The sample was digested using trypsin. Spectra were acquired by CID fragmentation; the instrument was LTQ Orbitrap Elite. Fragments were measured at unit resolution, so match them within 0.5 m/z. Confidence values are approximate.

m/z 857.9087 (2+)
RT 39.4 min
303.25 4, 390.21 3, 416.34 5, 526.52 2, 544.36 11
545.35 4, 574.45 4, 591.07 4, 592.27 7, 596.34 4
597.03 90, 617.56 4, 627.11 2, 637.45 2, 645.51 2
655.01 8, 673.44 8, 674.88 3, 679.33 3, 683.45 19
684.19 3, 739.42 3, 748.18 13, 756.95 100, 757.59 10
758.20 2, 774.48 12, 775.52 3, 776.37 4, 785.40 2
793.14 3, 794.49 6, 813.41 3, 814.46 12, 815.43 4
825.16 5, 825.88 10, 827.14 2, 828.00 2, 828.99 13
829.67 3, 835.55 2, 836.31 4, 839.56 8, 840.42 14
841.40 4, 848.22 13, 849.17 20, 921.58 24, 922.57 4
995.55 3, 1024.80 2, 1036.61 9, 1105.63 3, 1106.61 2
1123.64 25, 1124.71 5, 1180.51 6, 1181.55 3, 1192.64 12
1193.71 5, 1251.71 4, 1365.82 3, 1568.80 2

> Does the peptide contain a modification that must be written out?
Nope.

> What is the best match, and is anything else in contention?
SDFGGQSDFTEQIRK - 99%

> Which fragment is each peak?
y2 +RK = 303.25, y3 +I = 416.34, y4 +Q = 544.36, y5 +E = 673.44, y6 +T = 774.48, y7 +F = 921.58, y8 +D = 1036.61, y9 +S = 1123.64, y10 +Q = 1251.71, y11^2 +G = 655.01, y12 +G = 1365.82, y12^2 = 683.45, y13^2 +F = 756.95, y14^2 +D = 814.46, b6 = 592.27, b7 +S = 679.33, b14 = 1568.80, y9-H2O = 1105.63, y13-H2O^2 = 748.18, b4-NH3 = 390.21, b8-H2O = 776.37, prec-H2O^2 = 849.17, y4 isotope = 545.35, y6 isotope = 775.52, y7 isotope = 922.57, y9 isotope = 1124.71

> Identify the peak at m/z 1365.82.
Peak at m/z 1365.82, assigned y12: the last 12 residues (GGQSDFTEQIRK), charge 1+.